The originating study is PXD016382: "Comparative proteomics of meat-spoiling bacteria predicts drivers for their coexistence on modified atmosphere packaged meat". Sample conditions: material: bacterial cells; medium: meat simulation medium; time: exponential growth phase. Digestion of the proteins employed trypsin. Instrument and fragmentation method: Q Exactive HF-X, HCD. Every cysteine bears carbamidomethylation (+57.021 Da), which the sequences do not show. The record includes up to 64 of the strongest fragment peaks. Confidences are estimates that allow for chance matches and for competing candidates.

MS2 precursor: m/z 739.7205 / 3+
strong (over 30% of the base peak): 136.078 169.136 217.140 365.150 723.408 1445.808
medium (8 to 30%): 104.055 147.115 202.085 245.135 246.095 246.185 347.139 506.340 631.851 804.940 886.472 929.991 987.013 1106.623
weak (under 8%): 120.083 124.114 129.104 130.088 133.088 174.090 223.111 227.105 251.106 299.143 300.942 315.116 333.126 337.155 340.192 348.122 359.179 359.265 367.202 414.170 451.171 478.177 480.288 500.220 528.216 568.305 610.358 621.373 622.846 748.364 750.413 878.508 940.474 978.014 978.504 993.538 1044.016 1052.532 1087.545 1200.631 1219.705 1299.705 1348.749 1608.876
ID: IMNSYYPEILDKEDFIVK - 99%
Modifications: none
Theoretical neutral mass: 2216.1075 Da
Matched intensity: 80%
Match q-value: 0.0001
From protein: Alanine--tRNA ligase (alaS, A0AAW8RDL1)
Residues: 337-354
Taxon: Carnobacterium divergens
Measured neutral mass: 2216.140 Da
Stretches of unproven order: F15-I16
Interpreted peaks: 104.055 = Imm-M, 120.083 = Imm-F, 129.104 = y1-H2O, 130.088 = y1-NH3, 136.078 = Imm-Y, 147.115 = y1, 174.090 = NS-CO internal, 202.085 = NS internal, 217.140 = a2, 223.111 = SY-CO internal, 227.105 = PE internal, 245.135 = b2, 246.095 = MN internal, 246.185 = y2, 251.106 = SY internal, 315.116 = MNS-H2O internal, 333.126 = MNS internal, 340.192 = PEI internal, 347.139 = NSY-H2O internal, 359.179 = b3, 365.150 = NSY internal, 414.170 = SYY internal, 506.340 = y4, 528.216 = NSYY internal, 568.305 = PEILD internal, 610.358 = y10++, 621.373 = y5, 723.408 = y12++, 750.413 = y6, 804.940 = y13++, 878.508 = y7, 886.472 = y14++, 929.991 = y15++, 978.014 = y16-H2O++, 978.504 = y16-NH3++, 987.013 = y16++, 993.538 = y8, 1044.016 = y17-NH3++, 1052.532 = y17++, 1106.623 = y9, 1219.705 = y10, 1348.749 = y11, 1445.808 = y12, 1608.876 = y13